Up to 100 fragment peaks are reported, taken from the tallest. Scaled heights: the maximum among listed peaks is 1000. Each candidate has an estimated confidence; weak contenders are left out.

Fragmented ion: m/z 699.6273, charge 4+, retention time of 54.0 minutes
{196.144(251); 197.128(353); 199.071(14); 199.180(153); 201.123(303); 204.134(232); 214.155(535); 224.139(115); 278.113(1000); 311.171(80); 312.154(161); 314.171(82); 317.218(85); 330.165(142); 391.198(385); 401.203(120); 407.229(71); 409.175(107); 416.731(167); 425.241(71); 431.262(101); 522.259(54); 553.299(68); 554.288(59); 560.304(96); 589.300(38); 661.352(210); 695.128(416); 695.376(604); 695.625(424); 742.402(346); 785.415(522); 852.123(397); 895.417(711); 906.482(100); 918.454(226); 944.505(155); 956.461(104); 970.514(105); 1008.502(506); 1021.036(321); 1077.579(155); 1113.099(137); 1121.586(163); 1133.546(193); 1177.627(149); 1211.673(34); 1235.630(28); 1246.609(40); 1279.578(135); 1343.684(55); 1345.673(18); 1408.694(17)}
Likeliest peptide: QISLEALTQSRPKPISQEQTENLGK 0.99
Mass error: -0.9 ppm
Intensity explained: 59%
Bonds covered: 15 of 24
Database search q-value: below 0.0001
Source protein: Ubiquitin carboxyl-terminal hydrolase 26 (Usp26, Q99MX1)
Observed mass: 2794.480 Da
Order not fixed by the main ion series: Q1-I2, S3-L4, S10-K13, P14-I15, S16-Q17, E18-Q19, G24-K25
Assigned peaks: y2 (204.134) | y3 (317.218) | y4 (431.262) | y5 (560.304) | y6 (661.352) | y8 (918.454) | y10 (1133.546) | y12 (1343.684) | y16^2 (906.482) | y17^2 (970.514) | y18^2 (1021.036) | y19^2 (1077.579) | y20^2 (1113.099) | y20^3 (742.402) | y21^2 (1177.627) | y21^3 (785.415) | y23^3 (852.123) | b2-18 (224.139) | b3-18 (311.171) | b3-17 (312.154) | b4-17 (425.241) | b5-18 (553.299) | b5-17 (554.288) | a2 (214.155) | parent-18^4 (695.128) | parent-17^4 (695.376) | IS internal (201.123) | LEA internal (314.171) | SLE internal (330.165) | SLEA internal (401.203) | parent-17^4+i (695.625)
Further peaks fit a co-eluting peptide: YNILGTNTIM(ox)DK [z=2] - b2 (278.113) | b3 (391.198) | y3 (409.175) | y4 (522.259) | y8 (895.417) | y9 (1008.502) | y10 (1121.586) | y11 (1235.630)

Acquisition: This sample is of Mus musculus origin. Sample details: material: nuclear extract; extract: GFP-trap immunoprecipitate. Protease for the digest: trypsin. MS instrument: Q Exactive HF-X | fragmentation: HCD.